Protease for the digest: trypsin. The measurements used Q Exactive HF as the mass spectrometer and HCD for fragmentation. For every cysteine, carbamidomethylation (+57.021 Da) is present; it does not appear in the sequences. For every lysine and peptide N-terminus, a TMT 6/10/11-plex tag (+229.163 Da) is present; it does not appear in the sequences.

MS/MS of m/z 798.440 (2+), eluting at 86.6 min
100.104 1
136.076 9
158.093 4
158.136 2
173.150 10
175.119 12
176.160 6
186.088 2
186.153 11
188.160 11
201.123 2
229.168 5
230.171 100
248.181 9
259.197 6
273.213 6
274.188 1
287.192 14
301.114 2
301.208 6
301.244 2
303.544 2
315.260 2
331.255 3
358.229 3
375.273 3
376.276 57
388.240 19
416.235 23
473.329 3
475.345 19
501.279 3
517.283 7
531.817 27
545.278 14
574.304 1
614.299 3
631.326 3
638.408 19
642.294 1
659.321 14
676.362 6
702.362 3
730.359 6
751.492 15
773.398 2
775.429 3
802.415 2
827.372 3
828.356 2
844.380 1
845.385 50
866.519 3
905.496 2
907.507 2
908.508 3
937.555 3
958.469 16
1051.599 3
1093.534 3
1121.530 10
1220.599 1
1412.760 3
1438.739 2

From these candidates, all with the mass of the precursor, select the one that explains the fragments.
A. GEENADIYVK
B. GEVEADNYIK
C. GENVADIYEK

Candidate A. b and y ions matched: 16 for A, 4 for B and 4 for C.

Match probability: 0.99
Fragment annotation: 230.171: tag ion; 376.276: y1; 845.385: b6; 416.235: b2; 475.345: y2; 638.408: y3; 388.240: a2; 958.469: b7; 751.492: y4; 545.278: b3; 659.321: b4; 287.192: b1; 1121.530: b8; 136.076: imm(Y); 517.283: a3; 259.197: a1; 730.359: b5; 158.093: int. NA-CO; 1051.599: y7; 631.326: a4; 702.362: a5; 866.519: y5; 827.372: b6-H2O; 937.555: y6; 1093.534: a8; 828.356: b6-NH3; 186.088: int. NA; 301.114: int. NAD; 1220.599: b9; 642.294: b4-NH3